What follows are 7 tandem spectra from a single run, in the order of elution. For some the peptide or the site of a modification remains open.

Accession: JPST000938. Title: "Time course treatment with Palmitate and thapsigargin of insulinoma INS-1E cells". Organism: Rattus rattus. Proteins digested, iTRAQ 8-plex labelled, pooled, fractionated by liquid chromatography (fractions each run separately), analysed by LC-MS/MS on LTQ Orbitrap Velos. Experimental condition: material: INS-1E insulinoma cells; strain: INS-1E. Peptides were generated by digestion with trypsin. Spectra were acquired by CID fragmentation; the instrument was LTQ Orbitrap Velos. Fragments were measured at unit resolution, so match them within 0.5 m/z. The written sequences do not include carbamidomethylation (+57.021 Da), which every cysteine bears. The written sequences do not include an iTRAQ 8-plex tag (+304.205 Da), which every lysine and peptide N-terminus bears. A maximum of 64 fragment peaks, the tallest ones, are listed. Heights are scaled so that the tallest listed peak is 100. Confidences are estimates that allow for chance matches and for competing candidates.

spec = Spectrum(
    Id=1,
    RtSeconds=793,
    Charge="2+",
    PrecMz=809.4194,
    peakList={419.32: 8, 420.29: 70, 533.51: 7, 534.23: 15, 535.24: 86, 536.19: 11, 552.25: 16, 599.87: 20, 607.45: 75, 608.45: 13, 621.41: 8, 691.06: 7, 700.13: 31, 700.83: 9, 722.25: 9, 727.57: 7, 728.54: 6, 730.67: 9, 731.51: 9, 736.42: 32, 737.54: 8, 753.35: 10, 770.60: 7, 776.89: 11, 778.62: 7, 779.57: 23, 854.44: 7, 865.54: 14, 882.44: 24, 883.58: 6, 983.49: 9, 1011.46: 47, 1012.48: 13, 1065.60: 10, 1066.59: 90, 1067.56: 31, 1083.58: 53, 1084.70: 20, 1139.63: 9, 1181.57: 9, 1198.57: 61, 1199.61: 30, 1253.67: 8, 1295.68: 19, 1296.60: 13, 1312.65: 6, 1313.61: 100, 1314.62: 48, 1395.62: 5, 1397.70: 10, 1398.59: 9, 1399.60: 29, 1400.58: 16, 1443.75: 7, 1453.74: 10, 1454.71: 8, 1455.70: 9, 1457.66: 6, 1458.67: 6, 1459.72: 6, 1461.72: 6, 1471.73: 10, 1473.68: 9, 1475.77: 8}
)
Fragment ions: 607.45 is y2, 736.42 is y3, 865.54 is y4, 1083.58 is y5, 1198.57 is y6, 599.87 is y6++, 420.29 is b1, 535.24 is b2, 753.35 is b3, 882.44 is b4, 1011.46 is b5, 1443.75 is b6, 1065.60 is y5-H2O, 1066.59 is y5-NH3, 533.51 is y5-H2O++, 1181.57 is y6-NH3, 854.44 is a4, 983.49 is a5, 536.19 is b2 iso1, 608.45 is y2 iso1, 737.54 is y3 iso1, 883.58 is b4 iso1, 1012.48 is b5 iso1, 1067.56 is y5-NH3 iso1, 1084.70 is y5 iso1, 1199.61 is y6 iso1
First choice: DDW[+31.9898]EEKR - 90%
Backbone bonds with an ion: 6 of 6

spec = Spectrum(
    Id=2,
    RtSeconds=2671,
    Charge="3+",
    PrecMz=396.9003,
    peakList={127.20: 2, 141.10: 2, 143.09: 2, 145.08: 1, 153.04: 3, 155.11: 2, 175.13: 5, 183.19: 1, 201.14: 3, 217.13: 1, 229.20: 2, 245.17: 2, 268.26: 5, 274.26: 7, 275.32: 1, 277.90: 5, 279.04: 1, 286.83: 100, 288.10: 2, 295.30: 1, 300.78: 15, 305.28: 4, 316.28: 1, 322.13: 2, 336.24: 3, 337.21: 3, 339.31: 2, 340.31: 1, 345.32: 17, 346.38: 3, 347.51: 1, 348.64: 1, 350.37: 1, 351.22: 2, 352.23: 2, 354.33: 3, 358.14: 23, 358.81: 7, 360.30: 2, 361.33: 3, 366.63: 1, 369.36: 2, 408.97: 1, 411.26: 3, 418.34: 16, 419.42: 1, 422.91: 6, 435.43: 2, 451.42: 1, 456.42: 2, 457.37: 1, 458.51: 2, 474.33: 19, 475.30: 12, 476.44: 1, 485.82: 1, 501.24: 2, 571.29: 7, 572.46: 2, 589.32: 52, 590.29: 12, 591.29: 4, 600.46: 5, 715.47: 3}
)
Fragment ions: 175.13 is y1, 274.26 is y2, 345.32 is y3, 474.33 is y4, 589.32 is y5, 418.34 is b1, 600.46 is b3, 300.78 is b3++, 715.47 is b4, 358.14 is b4++, 422.91 is b5++, 571.29 is y5-H2O, 419.42 is b1 iso1, 590.29 is y5 iso1
First choice: LT[-18.0106]VDEAVR - 90%
Backbone bonds with an ion: 6 of 7

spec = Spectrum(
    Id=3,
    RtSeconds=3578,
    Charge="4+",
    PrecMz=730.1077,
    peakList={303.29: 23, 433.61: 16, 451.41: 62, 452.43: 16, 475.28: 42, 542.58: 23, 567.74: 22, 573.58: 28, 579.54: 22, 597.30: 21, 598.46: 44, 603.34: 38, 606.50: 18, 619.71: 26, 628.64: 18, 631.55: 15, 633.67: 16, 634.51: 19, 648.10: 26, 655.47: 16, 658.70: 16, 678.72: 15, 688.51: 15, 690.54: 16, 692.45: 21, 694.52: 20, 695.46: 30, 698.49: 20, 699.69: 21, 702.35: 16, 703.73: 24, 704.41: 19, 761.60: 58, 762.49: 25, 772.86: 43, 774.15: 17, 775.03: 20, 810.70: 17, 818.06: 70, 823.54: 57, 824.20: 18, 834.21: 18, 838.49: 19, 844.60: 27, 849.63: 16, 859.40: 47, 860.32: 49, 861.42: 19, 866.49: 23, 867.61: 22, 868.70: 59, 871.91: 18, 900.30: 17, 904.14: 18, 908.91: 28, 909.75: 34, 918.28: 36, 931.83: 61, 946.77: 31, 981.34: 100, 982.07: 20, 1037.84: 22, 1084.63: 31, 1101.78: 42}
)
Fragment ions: 451.41 is y1, 598.46 is y2, 695.46 is y3, 866.49 is y5, 542.58 is y7++, 648.10 is b8++, 704.41 is b9++, 761.60 is b10++, 818.06 is b11++, 868.70 is b12++, 918.28 is b13++, 946.77 is b14++, 452.43 is y1 iso1
First choice: DRVPDSCCINITVGCGND[-18.0106]FK - 65%; or DRVPDSCCINIT[-18.0106]VGCGNDFK - 25%

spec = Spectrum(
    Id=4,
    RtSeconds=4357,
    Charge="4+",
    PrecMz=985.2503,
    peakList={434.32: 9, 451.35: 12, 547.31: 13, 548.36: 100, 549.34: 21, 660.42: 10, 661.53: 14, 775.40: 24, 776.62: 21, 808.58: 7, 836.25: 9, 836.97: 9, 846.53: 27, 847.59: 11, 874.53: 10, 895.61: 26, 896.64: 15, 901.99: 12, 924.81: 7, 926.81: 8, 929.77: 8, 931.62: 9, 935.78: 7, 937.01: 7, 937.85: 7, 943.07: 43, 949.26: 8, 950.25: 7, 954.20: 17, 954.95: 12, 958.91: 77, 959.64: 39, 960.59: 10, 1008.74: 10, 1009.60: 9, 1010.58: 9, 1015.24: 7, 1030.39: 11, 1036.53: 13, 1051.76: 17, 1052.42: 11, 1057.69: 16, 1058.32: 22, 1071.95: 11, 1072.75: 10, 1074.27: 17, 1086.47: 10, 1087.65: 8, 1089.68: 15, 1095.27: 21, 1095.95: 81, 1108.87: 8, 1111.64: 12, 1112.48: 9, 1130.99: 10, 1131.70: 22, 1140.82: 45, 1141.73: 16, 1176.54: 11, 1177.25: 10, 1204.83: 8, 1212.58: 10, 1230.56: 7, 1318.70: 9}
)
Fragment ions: 451.35 is y1, 548.36 is y2, 661.53 is y3, 434.32 is b1, 547.31 is b2, 660.42 is b3, 775.40 is b4, 846.53 is b5, 959.64 is b6, 1318.70 is b9, 924.81 is b14++, 937.85 is b22+++, 1177.25 is b18-H2O++, 931.62 is a6, 549.34 is y2 iso1, 847.59 is b5 iso1, 960.59 is b6 iso1
First choice: ELLDALPM[+15.9949]DAYTHGCILHPELTTDSM[+31.9898]IPK - 50%; or ELLDALP[+15.9949]MDAYTHGCILHPELTTDSM[+31.9898]IPK - 20%

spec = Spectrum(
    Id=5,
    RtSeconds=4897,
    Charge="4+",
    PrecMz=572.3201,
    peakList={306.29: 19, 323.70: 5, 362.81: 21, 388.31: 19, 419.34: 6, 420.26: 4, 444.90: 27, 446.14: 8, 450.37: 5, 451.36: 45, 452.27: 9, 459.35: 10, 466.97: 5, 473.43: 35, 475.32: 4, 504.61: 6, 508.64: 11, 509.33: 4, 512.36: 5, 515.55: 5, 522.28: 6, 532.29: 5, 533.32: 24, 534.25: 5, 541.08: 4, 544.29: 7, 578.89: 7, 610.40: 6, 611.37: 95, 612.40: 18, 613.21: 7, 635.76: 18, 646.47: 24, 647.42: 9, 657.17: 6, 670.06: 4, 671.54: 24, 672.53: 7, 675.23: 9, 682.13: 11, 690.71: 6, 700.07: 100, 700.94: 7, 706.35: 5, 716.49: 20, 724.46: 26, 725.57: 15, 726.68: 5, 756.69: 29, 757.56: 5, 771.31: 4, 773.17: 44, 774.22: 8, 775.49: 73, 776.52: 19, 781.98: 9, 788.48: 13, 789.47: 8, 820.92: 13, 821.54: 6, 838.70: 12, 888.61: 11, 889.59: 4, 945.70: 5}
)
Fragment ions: 451.36 is y1, 611.37 is y2, 306.29 is y2++, 724.46 is y3, 362.81 is y3++, 635.76 is y7++, 671.54 is y8++, 700.07 is y9++, 756.69 is y10++, 820.92 is y11++, 533.32 is b2, 646.47 is b3, 775.49 is b4, 888.61 is b5, 945.70 is b6, 473.43 is b6++, 682.13 is b9++, 781.98 is b11++, 838.70 is b12++, 716.49 is b10-H2O++, 773.17 is b11-H2O++, 452.27 is y1 iso1, 534.25 is b2 iso1, 612.40 is y2 iso1, 647.42 is b3 iso1, 776.52 is b4 iso1, 889.59 is b5 iso1
First choice: DILEIGAQW[+31.9898]SILCK - 85%
Backbone bonds with an ion: 10 of 13

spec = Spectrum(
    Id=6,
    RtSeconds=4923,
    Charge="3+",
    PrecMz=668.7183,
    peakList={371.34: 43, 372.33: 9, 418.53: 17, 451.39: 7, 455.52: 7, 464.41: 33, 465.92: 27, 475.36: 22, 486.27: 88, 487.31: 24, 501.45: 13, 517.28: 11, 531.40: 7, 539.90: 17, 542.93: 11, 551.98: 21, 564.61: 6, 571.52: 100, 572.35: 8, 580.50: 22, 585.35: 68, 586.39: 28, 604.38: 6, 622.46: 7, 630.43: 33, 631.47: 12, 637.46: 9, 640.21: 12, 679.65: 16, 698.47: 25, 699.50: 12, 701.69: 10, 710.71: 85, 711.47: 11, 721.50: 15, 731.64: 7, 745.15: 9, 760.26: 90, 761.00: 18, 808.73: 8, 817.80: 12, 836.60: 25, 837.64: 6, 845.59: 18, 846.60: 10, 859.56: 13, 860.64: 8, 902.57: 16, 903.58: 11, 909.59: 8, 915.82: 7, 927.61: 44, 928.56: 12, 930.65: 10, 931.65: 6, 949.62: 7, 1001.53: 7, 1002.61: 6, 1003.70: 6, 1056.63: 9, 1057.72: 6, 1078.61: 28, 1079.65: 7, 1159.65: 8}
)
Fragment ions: 371.34 is y3, 486.27 is y4, 585.35 is y5, 698.47 is y6, 845.59 is y7, 902.57 is y8, 637.46 is y12++, 531.40 is b2, 731.64 is b4, 859.56 is b5, 930.65 is b6, 1001.53 is b7, 551.98 is b8++, 1159.65 is b9, 580.50 is b9++, 710.71 is b11++, 760.26 is b12++, 817.80 is b13++, 915.82 is b15++, 1056.63 is y10-H2O, 542.93 is b8-H2O++, 571.52 is b9-H2O++, 701.69 is b11-H2O++, 808.73 is b13-H2O++, 372.33 is y3 iso1, 487.31 is y4 iso1, 586.39 is y5 iso1, 699.50 is y6 iso1, 846.60 is y7 iso1, 860.64 is b5 iso1, 903.58 is y8 iso1, 931.65 is b6 iso1, 1057.72 is y10-H2O iso1
First choice: LLEAQAATGFLVDPVR - 99%
Backbone bonds with an ion: 12 of 15
Specificity: one end was not made by the enzyme

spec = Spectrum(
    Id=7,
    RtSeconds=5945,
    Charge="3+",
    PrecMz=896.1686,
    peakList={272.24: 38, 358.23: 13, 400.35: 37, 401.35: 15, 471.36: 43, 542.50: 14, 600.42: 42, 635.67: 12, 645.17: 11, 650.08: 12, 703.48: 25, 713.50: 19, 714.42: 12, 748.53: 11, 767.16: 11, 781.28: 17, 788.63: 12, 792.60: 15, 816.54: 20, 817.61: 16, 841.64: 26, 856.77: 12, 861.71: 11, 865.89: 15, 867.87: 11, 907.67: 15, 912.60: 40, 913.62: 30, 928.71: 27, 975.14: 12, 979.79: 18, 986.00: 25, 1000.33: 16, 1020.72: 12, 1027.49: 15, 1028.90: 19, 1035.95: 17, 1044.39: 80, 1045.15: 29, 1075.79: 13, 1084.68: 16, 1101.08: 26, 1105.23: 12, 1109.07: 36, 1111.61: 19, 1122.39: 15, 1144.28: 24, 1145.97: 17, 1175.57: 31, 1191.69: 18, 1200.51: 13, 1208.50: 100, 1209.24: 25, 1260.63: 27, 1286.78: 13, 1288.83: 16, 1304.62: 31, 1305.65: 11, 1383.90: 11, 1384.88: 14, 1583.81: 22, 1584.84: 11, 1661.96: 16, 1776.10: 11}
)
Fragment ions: 272.24 is y2, 400.35 is y3, 471.36 is y4, 600.42 is y5, 713.50 is y6, 841.64 is y7, 912.60 is y8, 703.48 is b5, 816.54 is b6, 1175.57 is b9, 1288.83 is b10, 1661.96 is b13, 1044.39 is b17++, 1109.07 is b18++, 1144.28 is b19++, 1208.50 is b20++, 1383.90 is b11-H2O, 1384.88 is b11-NH3, 788.63 is a6
First choice: VGAGNLPDFLP[+15.9949]FLLAQIEAQPR - 35%; or VGAGNLP[+15.9949]DFLPFLLAQIEAQPR - 35%